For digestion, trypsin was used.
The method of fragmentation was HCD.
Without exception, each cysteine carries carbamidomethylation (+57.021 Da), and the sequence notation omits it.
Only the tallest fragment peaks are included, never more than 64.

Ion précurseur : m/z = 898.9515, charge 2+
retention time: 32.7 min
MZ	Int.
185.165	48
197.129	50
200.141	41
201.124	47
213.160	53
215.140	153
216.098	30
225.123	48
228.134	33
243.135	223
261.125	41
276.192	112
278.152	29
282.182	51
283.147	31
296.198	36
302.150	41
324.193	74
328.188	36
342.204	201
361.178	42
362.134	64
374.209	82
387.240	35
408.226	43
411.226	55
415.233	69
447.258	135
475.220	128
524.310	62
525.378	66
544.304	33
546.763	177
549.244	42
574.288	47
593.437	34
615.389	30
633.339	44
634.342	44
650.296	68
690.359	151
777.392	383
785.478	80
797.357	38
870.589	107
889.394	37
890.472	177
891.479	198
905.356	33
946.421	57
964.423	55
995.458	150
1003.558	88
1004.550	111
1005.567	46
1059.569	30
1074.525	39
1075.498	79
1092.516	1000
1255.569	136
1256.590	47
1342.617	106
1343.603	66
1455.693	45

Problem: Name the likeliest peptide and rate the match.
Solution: EIVLSYPPTFTNCQK - near certain

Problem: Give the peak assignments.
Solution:
y9: 1092.52
b2: 243.14
b3: 342.20
y9(2+): 546.76
a2: 215.14
y8: 995.46
y10: 1255.57
y11: 1342.62
y9-NH3: 1075.50
b3-H2O: 324.19
y5: 650.30
b5-H2O: 524.31
int IV: 213.16
int IV-CO: 185.17
b2-H2O: 225.12
int LS: 201.12
y12: 1455.69
y4: 549.24
int YP: 261.13
y6: 797.36
int TN: 216.10

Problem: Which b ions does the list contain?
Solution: b2 and b3.

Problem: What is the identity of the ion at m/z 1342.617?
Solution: The ion observed at m/z 1342.617 is y11. It represents the last 11 residues (SYPPTFTNCQK), charge 1+.

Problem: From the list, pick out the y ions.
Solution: y4, y5, y6, y8, y9, y10, y11 and y12.

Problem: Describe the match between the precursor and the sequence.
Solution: The m/z calculates to 898.9480, so the error is +3.9 ppm.